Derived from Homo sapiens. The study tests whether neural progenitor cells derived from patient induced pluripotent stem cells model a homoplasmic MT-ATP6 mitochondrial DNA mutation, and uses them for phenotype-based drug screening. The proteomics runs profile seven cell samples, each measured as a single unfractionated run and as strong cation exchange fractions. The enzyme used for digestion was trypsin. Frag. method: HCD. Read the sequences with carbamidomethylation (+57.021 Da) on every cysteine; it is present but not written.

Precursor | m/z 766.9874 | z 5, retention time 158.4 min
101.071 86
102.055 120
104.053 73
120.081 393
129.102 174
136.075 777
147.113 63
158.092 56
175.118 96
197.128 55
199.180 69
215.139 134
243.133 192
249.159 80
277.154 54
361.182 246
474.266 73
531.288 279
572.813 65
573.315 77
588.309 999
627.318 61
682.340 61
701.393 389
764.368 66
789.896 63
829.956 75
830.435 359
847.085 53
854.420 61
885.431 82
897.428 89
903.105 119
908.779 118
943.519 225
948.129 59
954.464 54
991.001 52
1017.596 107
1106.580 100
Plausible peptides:
- CSSILLHGKEQPLDEELKDAFQNAYLELGGLGER at M+1	high, 85%
- anything else	very low, 15%
PTMs: only the fixed ones
Formula: C167H265N45O56S
Share of listed intensity explained: 79%
Bond coverage: 13 of 33
Organism: Homo sapiens
Precursor neutral mass: 3829.901 Da (M+1 peak)
Order not shown by the fragments: C1-Q11, P12-D14, E16-Q22, N23-A24, G32-E33
Peak labels: {"y6": 588.309, "Y immonium": 136.075, "F immonium": 120.081, "y7": 701.393, "y8": 830.435, "y5": 531.288, "y3": 361.182, "y9": 943.519, "int. EL": 243.133, "int. EL-28": 215.139, "E immonium": 102.055, "b24^3+": 908.779, "y10": 1106.580, "y1": 175.118, "Q immonium": 101.071, "int. YL-28": 249.159, "y4": 474.266, "b14^2+": 789.896, "b15^2+": 854.420, "b11^2+": 627.318, "y1-17": 158.092, "int. YL": 277.154, "b22^3+": 847.085}